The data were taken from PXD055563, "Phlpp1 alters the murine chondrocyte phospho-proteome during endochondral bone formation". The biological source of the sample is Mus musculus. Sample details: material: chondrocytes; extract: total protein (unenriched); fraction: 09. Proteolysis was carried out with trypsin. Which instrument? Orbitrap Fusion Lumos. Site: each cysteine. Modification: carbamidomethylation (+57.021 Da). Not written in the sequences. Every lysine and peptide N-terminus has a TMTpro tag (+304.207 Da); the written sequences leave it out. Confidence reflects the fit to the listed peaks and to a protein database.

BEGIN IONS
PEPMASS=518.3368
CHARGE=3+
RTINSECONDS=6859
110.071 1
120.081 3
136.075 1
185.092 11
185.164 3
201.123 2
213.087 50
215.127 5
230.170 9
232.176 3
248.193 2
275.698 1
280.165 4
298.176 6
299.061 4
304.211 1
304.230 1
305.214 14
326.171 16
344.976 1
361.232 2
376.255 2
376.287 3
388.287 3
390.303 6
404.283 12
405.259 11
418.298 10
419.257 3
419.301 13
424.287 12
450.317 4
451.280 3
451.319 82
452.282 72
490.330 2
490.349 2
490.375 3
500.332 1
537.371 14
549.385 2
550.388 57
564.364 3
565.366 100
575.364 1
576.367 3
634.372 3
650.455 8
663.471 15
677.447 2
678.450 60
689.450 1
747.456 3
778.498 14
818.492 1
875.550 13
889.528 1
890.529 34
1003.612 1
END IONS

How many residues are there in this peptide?
The peptide is 8 residues long.

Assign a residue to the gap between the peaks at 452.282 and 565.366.
gap=113.084; residue=leucine or isoleucine (L/I); residue mass=113.084

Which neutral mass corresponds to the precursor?
1551.989 Da, the result of (m/z minus 1.00728) times 3.

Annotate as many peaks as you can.
451.319 y1 +K, 550.388 y2 +V, 275.698 y2++, 663.471 y3 +I, 778.498 y4 +D, 875.550 y5 +P, 452.282 b1 +F, 565.366 b2 +I, 678.450 b3 +I, 890.529 b5 +PD, 1003.612 b6 +I, 424.287 a1, 537.371 a2, 650.455 a3, 185.092 internal PD-CO, 213.087 internal PD, 326.171 internal IPD, 120.081 Imm-F, 305.214 tag ion

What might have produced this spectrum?
FIIPDIVK 99%